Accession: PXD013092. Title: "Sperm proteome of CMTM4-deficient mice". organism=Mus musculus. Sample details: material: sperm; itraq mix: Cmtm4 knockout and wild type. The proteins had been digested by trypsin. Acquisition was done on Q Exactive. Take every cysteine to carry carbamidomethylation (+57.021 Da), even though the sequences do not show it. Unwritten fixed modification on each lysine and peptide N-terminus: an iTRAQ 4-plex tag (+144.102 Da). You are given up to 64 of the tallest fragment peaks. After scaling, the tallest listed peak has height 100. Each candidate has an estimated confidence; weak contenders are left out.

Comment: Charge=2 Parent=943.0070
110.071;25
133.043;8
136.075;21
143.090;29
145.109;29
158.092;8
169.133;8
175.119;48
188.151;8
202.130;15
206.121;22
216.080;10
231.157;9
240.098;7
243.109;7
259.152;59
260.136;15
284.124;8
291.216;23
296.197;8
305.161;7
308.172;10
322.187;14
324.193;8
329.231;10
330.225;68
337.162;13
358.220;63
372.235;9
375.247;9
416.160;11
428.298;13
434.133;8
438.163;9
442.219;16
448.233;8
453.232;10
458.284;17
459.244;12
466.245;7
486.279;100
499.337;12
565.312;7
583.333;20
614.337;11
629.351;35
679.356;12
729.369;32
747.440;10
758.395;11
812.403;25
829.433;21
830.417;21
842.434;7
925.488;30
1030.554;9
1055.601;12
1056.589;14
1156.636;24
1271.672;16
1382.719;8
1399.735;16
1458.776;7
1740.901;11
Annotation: 175.119 = y1; 322.187 = y2; 459.244 = y3; 629.351 = y5; 758.395 = y6; 829.433 = y7; 1055.601 = y9; 1156.636 = y10; 1271.672 = y11; 1399.735 = y12; 842.434 = y15++; 202.130 = b1; 259.152 = b2; 358.220 = b3; 486.279 = b4; 614.337 = b5; 729.369 = b6; 830.417 = b7; 1056.589 = b9; 158.092 = y1-NH3; 305.161 = y2-NH3; 442.219 = y3-NH3; 1382.719 = y12-NH3; 812.403 = b7-H2O; 925.488 = b8-H2O; 231.157 = a2; 330.225 = a3; 458.284 = a4; 308.172 = internal GLH; 110.071 = imm(H); 145.109 = whole tag
Candidates:
  GGVQQDTILAEGLHFR 99%
Monoisotopic mass: 1883.9975 Da; Mass error: +1.0 ppm; Bond coverage: 13 of 15; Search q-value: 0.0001; Protein: Prohibitin-2 (Phb2, O35129); Protein positions: 56-71; Neutral mass: 1883.999 Da